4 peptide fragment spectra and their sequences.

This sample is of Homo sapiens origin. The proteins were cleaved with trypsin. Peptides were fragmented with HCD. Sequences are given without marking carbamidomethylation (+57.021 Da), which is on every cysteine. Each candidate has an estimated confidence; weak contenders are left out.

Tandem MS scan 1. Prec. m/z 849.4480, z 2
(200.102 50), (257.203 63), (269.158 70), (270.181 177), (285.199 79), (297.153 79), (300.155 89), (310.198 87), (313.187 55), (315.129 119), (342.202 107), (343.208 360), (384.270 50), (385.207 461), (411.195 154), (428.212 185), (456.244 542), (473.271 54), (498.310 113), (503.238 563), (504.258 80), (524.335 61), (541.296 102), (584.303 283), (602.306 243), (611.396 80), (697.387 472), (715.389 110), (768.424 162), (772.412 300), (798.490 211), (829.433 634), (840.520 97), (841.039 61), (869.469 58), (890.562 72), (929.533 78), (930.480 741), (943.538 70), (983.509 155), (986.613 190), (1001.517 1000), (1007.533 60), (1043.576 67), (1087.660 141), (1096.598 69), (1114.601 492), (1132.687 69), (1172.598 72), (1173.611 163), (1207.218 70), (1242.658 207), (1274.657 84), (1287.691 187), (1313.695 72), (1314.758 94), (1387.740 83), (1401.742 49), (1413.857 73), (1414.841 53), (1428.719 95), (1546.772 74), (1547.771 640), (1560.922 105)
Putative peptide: (carb)-LLDAQLATGGLVCPAR, 99%
Fragment matches: y10 = 1001.517; y9 = 930.480; y8 = 829.433; y4 = 503.238; b4 = 456.244; y11 = 1114.601; b6 = 697.387; b3 = 385.207; y3 = 343.208; y7 = 772.412; b5 = 584.303; y5 = 602.306; y12 = 1242.658; int. LDAQ = 428.212; b2 = 270.181; b7 = 768.424; b10 = 983.509; int. DAQ = 315.129; y6 = 715.389; y14 = 1428.719; int. LDA = 300.155; y13 = 1313.695; b11 = 1096.598; b8 = 869.469; int. AQL = 313.187; int. AQ = 200.102

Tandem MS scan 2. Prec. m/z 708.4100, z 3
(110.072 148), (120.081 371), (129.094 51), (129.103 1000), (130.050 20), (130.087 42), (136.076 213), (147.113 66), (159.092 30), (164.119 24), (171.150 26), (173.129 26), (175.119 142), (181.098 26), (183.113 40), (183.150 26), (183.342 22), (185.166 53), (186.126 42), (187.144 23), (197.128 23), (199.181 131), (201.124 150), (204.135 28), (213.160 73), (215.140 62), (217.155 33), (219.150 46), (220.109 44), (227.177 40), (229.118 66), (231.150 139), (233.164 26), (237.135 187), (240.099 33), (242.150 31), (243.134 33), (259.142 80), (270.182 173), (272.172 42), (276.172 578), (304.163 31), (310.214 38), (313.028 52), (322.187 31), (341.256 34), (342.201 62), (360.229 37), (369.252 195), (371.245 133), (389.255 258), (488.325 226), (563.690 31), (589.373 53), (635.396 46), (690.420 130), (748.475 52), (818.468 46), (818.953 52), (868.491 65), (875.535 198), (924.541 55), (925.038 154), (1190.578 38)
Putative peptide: FKLVFLGEQSVGKTSLITR, 98%
Fragment matches: b2 = 276.172; Imm-F = 120.081; b3 = 389.255; b4 = 488.325; y8 = 875.535; y1 = 175.119; b3-H2O = 371.245; y6 = 690.420; b2-NH3 = 259.142; b17++ = 924.541; y5 = 589.373; b6 = 748.475; y15++ = 818.468; b5 = 635.396; b3-H2O++ = 186.126; int. LVF = 360.229; int. KLV = 341.256

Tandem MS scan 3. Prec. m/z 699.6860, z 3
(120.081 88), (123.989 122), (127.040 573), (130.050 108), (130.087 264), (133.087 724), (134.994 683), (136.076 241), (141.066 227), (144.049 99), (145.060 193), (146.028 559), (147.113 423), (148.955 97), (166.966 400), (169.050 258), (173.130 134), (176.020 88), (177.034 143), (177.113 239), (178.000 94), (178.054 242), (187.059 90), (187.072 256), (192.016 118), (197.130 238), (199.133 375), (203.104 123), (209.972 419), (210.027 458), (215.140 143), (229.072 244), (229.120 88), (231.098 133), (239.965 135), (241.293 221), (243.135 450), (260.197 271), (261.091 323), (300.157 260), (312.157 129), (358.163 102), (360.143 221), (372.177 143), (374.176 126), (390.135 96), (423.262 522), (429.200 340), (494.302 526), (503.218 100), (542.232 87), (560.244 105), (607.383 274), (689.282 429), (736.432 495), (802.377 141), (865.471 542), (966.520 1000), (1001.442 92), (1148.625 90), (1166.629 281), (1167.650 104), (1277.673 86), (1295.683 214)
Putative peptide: ADLEMQ(deam)IESLTEELAYLK, 99%
Fragment matches: y8 = 966.520; y7 = 865.471; y4 = 494.302; y3 = 423.262; y6 = 736.432; int. LE = 243.135; b6 = 689.282; y1 = 147.113; b4 = 429.200; int. EM = 261.091; y10 = 1166.629; y5 = 607.383; y2 = 260.197; y1-NH3 = 130.087; b3 = 300.157; b2 = 187.072; Imm-Y = 136.076; int. LT-H2O = 197.130; int. TEE = 360.143; y11 = 1295.683; int. Q(deam)IE = 372.177; int. LT = 215.140; b7 = 802.377; int. TE = 231.098; int. LEM = 374.176; int. TE-CO = 203.104; b5 = 560.244; int. DLE = 358.163; int. LEMQ(deam) = 503.218; int. EMQ(deam) = 390.135; y10-H2O = 1148.625; int. DL = 229.120; b5-H2O = 542.232; y11-H2O = 1277.673

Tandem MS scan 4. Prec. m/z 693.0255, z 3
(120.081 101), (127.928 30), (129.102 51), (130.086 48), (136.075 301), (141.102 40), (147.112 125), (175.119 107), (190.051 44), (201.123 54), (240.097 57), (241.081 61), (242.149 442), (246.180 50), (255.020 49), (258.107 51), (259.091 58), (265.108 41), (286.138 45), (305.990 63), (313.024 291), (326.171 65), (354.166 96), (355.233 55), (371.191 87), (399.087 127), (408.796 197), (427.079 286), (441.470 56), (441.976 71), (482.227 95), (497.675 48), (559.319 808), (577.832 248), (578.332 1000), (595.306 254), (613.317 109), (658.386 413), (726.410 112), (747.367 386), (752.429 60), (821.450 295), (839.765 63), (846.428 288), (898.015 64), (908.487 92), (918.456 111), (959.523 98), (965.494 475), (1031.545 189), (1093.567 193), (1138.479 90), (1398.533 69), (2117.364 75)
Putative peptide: EELQLLQEQGSYVGEVVR as its M+1 isotope, 90%
Fragment matches: y5 = 559.319; y9 = 965.494; y6 = 658.386; Imm-Y = 136.075; y7 = 821.450; b5-H2O = 595.306; y10 = 1093.567; b6 = 726.410; b5 = 613.317; y1 = 175.119; b3-H2O = 354.166; b4-H2O = 482.227; y8 = 908.487; int. ELQ = 371.191; b2-H2O = 241.081; b2 = 259.091; int. LQL = 355.233; int. VGE = 286.138